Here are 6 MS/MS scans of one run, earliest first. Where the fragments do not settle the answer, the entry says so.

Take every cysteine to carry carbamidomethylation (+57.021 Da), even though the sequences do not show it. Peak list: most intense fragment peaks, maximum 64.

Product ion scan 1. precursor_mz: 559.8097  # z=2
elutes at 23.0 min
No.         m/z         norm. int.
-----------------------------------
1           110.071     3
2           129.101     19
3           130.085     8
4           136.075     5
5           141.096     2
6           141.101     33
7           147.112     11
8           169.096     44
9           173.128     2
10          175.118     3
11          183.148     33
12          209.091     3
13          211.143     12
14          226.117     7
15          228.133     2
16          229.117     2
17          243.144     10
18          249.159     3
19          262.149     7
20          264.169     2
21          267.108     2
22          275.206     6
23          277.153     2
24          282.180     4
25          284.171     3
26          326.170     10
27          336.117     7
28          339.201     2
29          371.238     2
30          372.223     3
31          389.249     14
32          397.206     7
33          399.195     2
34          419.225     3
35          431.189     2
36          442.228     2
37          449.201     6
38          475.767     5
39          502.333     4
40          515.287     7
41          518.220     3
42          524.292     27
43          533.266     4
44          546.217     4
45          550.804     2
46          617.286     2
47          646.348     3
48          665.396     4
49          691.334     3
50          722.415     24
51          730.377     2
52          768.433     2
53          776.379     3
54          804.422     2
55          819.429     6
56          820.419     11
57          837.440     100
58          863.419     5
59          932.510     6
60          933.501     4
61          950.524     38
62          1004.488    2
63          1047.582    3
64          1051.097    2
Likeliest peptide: APIN(deam)GYINKK [0.99]
Calculated monoisotopic mass: 1117.6132 Da
Explained intensity: 84%
Species: Flavobacterium johnsoniae
Residues the ladder does not order: none
Assignments: 837.440 (y7) | 169.096 (b2) | 950.524 (y8) | 183.148 (internal-PI-CO) | 141.101 (a2) | 524.292 (y9(2+)) | 722.415 (y6) | 129.101 (y1-H2O) | 389.249 (y3) | 211.143 (internal-PI) | 147.112 (y1) | 820.419 (y7-NH3) | 326.170 (internal-PIN(deam)) | 243.144 (internal-NK) | 130.085 (y1-NH3) | 397.206 (b4) | 336.117 (internal-N(deam)GY) | 275.206 (y2) | 449.201 (internal-IN(deam)GY) | 136.075 (imm. Y) | 475.767 (y8(2+)) | 502.333 (y4) | 665.396 (y5) | 933.501 (y8-NH3) | 282.180 (b3) | 419.225 (y7(2+)) | 372.223 (y3-NH3) | 249.159 (internal-YI-CO) | 1047.582 (y9) | 264.169 (b3-H2O) | 229.117 (internal-IN(deam)) | 277.153 (internal-YI) | 371.238 (y3-H2O) | 550.804 (parent-H2O(2+)) | 228.133 (internal-IN) | 617.286 (b6) | 730.377 (b7)

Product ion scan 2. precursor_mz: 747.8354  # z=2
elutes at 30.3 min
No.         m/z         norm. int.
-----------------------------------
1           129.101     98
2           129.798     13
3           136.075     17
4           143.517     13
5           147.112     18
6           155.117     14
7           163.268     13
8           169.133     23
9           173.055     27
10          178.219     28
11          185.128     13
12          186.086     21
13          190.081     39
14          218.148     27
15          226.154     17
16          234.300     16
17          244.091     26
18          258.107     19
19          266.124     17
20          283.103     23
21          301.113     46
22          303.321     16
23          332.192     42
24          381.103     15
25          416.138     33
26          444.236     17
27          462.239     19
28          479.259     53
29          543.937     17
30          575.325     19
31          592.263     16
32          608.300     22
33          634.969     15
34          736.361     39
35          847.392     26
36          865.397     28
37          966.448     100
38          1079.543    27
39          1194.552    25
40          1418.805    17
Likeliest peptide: N(deam)GQDLTEQEFNAK [0.98]
Calculated monoisotopic mass: 1493.6634 Da
Explained intensity: 63%
Species: Flavobacterium johnsoniae
Residues the ladder does not order: N1-G2
Assignments: 966.448 (y8) | 129.101 (y1-H2O) | 479.259 (y4) | 301.113 (b3) | 332.192 (y3) | 736.361 (y6) | 416.138 (b4) | 865.397 (y7) | 218.148 (y2) | 173.055 (b2) | 847.392 (y7-H2O) | 244.091 (internal-QD) | 1194.552 (y10) | 283.103 (b3-H2O) | 608.300 (y5) | 186.086 (internal-GQ) | 258.107 (internal-EQ) | 147.112 (y1)

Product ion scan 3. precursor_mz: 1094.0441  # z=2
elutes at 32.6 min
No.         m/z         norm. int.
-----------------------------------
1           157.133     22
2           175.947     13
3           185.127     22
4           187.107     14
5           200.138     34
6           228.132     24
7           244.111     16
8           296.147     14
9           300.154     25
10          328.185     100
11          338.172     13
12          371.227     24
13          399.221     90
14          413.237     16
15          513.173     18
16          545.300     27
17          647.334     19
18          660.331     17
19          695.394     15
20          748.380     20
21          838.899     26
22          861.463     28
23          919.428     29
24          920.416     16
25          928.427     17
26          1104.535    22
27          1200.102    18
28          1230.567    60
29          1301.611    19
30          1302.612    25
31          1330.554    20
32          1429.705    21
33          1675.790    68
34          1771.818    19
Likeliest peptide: Q(deam)VILTSDKAPVDMQDIEQR [0.45]; or QVILTSDKAPVDMQDIEQR selected as M+1 [0.45]
Species: Flavobacterium johnsoniae
Assignments for the first candidate: 1230.567 (y10) | 919.428 (y7) | 545.300 (y4) | 1302.612 (y11+i) | 1429.705 (y12) | 1301.611 (y11) | 660.331 (y5)

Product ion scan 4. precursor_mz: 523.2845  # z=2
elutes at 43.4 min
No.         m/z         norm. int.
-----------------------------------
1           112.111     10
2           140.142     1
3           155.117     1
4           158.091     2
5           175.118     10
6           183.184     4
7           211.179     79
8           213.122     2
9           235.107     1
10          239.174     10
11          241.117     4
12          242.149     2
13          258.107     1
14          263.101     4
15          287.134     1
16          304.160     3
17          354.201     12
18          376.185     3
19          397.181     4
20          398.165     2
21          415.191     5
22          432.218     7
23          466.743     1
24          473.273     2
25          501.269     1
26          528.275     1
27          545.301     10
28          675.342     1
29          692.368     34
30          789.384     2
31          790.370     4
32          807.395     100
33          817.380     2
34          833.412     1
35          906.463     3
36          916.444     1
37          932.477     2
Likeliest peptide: (+26)-LVDFIQER [0.80]
Assignments: 807.395 (y6) | 211.179 (a2) | 692.368 (y5) | 354.201 (b3) | 239.174 (b2) | 112.111 (a1) | 545.301 (y4) | 175.118 (y1) | 432.218 (y3) | 415.191 (y3-NH3) | 263.101 (internal-DF) | 790.370 (y6-NH3) | 376.185 (internal-DFI) | 906.463 (y7) | 304.160 (y2) | 789.384 (y6-H2O) | 158.091 (y1-NH3) | 473.273 (a4) | 242.149 (internal-IQ) | 258.107 (internal-QE) | 528.275 (y4-NH3) | 235.107 (internal-DF-CO) | 287.134 (y2-NH3) | 501.269 (b4) | 675.342 (y5-NH3)

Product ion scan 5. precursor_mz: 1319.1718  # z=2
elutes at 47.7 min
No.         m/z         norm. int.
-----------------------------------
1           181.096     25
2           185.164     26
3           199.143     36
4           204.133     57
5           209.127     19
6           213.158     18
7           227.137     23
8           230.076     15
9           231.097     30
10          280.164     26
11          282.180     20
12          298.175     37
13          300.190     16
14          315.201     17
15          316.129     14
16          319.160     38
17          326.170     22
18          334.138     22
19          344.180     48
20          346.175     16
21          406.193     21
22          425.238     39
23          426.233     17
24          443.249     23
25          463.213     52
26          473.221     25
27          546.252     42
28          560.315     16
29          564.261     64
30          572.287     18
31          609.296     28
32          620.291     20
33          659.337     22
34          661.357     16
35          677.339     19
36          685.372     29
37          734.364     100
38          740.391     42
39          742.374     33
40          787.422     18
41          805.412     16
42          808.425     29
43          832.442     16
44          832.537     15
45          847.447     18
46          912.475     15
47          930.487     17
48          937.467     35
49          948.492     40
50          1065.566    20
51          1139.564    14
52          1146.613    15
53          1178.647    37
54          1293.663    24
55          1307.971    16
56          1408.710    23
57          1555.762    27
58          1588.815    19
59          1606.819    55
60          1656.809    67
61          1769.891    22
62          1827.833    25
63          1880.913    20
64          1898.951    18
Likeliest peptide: (ac)-ALAQSNIQITFDDLKEFTSNAIR [0.85]
Calculated monoisotopic mass: 2636.3446 Da
Explained intensity: 32%
Species: Flavobacterium johnsoniae
Residues the ladder does not order: A1-L2, S5-I7, S19-R23
Assignments: 1656.809 (y14) | 740.391 (b7) | 1178.647 (y10) | 298.175 (b3) | 199.143 (a2) | 937.467 (y8) | 808.425 (y7) | 609.296 (b6-H2O) | 1555.762 (y13) | 280.164 (b3-H2O) | 1293.663 (y11) | 227.137 (b2) | 1408.710 (y12) | 1769.891 (y15) | 1065.566 (y9) | 1880.913 (y16-NH3) | 209.127 (b2-H2O) | 426.233 (b4) | 661.357 (y6) | 560.315 (y5)

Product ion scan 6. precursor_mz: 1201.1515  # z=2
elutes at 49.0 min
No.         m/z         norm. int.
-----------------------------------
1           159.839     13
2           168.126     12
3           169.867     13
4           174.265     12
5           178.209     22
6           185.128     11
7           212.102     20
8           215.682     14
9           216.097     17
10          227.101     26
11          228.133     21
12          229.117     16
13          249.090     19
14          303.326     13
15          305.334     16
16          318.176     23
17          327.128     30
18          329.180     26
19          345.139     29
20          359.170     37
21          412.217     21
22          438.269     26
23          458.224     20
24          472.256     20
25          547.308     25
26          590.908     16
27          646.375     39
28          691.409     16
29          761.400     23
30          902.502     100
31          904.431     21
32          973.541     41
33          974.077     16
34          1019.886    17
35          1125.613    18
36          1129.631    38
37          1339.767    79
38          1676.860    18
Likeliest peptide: ENTITNLYIPLGVAPNFLINGK [0.90]
Calculated monoisotopic mass: 2400.3053 Da
Explained intensity: 57%
Species: Flavobacterium johnsoniae
Residues the ladder does not order: E1-T3, T5-I9, P10-L11, G12-V13, P15-N16, F17-I19, N20-K22
Assignments: 902.502 (y8) | 1339.767 (y13) | 973.541 (y9) | 1129.631 (y11) | 359.170 (internal-PNF) | 327.128 (b3-H2O) | 345.139 (b3) | 438.269 (internal-PLGVA) | 329.180 (internal-NTI) | 318.176 (y3) | 228.133 (internal-NL) | 212.102 (internal-PN) | 472.256 (internal-PNFL) | 458.224 (b4) | 216.097 (a2) | 691.409 (y6)

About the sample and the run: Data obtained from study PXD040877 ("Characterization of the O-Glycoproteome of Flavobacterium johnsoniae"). Sample organism: Flavobacterium johnsoniae UW101. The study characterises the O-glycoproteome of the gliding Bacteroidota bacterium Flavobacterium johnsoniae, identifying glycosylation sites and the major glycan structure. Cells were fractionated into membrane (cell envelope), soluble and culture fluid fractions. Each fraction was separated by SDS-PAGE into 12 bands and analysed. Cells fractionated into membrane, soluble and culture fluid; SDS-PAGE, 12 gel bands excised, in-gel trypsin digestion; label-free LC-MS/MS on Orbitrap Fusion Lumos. Sample conditions: strain: UW101; material: soluble fraction; extract: SDS-PAGE gel bands, trypsin digest. Proteins were subjected to digestion with trypsin. Measurements were performed with Orbitrap Fusion Lumos as the instrument.